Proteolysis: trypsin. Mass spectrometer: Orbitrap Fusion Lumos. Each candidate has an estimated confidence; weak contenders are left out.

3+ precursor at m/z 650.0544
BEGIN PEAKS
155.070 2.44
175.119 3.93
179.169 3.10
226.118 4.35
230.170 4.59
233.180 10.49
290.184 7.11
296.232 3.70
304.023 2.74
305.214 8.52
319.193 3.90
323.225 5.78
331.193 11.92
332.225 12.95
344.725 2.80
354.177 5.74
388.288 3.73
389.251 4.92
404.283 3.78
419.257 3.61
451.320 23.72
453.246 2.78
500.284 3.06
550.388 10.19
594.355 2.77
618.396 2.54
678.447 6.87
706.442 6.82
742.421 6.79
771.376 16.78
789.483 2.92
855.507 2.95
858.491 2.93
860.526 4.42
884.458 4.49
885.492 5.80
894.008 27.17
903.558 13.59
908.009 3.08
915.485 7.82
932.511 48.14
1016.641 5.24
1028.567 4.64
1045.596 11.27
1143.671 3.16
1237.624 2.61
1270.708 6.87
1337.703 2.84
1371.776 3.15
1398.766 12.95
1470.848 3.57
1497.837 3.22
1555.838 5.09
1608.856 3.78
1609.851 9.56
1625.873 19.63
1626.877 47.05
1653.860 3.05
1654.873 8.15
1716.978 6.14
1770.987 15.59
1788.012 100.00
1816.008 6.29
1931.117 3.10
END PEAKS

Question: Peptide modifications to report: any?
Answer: Yes. Modification(s): a TMTpro tag on the N-terminus and a TMTpro tag on K11.

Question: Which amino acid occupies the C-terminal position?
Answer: Lysine, i.e. K.

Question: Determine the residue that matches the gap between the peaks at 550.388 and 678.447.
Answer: The interval measures 128.059 and matches glutamine (Q), residue mass 128.059.

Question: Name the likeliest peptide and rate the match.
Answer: (tmtpro)-NLREDIPQQVK(tmtpro) (0.99)

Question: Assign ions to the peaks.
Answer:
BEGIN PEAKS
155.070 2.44 [unassigned]
175.119 3.93 [unassigned]
179.169 3.10 [unassigned]
226.118 4.35 [unassigned]
230.170 4.59 [unassigned]
233.180 10.49 [unassigned]
290.184 7.11 [unassigned]
296.232 3.70 [unassigned]
304.023 2.74 [unassigned]
305.214 8.52 [whole tag]
319.193 3.90 [unassigned]
323.225 5.78 [unassigned]
331.193 11.92 [unassigned]
332.225 12.95 [unassigned]
344.725 2.80 [b3++]
354.177 5.74 [int(PQQ)]
388.288 3.73 [unassigned]
389.251 4.92 [unassigned]
404.283 3.78 [unassigned]
419.257 3.61 [b1]
451.320 23.72 [y1]
453.246 2.78 [int(PQQV)]
500.284 3.06 [unassigned]
550.388 10.19 [y2]
594.355 2.77 [unassigned]
618.396 2.54 [unassigned]
678.447 6.87 [y3]
706.442 6.82 [unassigned]
742.421 6.79 [unassigned]
771.376 16.78 [unassigned]
789.483 2.92 [y4-NH3]
855.507 2.95 [unassigned]
858.491 2.93 [unassigned]
860.526 4.42 [unassigned]
884.458 4.49 [unassigned]
885.492 5.80 [unassigned]
894.008 27.17 [unassigned]
903.558 13.59 [y5]
908.009 3.08 [unassigned]
915.485 7.82 [b5-NH3]
932.511 48.14 [b5]
1016.641 5.24 [y6]
1028.567 4.64 [b6-NH3]
1045.596 11.27 [b6]
1143.671 3.16 [unassigned]
1237.624 2.61 [unassigned]
1270.708 6.87 [b8]
1337.703 2.84 [unassigned]
1371.776 3.15 [unassigned]
1398.766 12.95 [b9]
1470.848 3.57 [unassigned]
1497.837 3.22 [b10]
1555.838 5.09 [unassigned]
1608.856 3.78 [unassigned]
1609.851 9.56 [unassigned]
1625.873 19.63 [unassigned]
1626.877 47.05 [unassigned]
1653.860 3.05 [unassigned]
1654.873 8.15 [unassigned]
1716.978 6.14 [unassigned]
1770.987 15.59 [unassigned]
1788.012 100.00 [unassigned]
1816.008 6.29 [unassigned]
1931.117 3.10 [unassigned]
END PEAKS

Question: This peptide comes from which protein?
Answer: Seminal vesicle secretory protein 3A (Svs3a, F2Z472), residues 164 to 174; it is shared, with other genes numbering 1.

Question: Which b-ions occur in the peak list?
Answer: b1, b3, b5, b6, b8, b9 and b10.

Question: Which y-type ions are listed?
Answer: y1, y2, y3, y5 and y6.